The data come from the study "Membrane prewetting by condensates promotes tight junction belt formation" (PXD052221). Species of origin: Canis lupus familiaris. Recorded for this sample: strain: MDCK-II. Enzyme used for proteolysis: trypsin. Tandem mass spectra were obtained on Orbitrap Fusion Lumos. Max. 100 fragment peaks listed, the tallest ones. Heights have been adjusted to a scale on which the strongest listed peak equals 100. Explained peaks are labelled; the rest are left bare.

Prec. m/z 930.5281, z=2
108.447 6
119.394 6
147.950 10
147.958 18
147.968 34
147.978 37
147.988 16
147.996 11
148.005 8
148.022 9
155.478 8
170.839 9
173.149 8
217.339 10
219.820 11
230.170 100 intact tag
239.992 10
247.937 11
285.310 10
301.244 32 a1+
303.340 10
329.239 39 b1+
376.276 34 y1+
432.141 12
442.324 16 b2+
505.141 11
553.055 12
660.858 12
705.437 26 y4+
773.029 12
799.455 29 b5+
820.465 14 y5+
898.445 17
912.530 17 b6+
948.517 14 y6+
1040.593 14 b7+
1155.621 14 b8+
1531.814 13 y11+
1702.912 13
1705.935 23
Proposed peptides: {"(tmt)-VLNENIQDTVEK(tmt)": "99%"}
Elemental formula: C75[13C]8H140N18[15N]2O27; Calculated monoisotopic mass: 1859.0406 Da; Share of listed intensity explained: 51%; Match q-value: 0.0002; From protein: Poly [ADP-ribose] polymerase (PARP4, A0A8C0P5J2); Residues: 758-769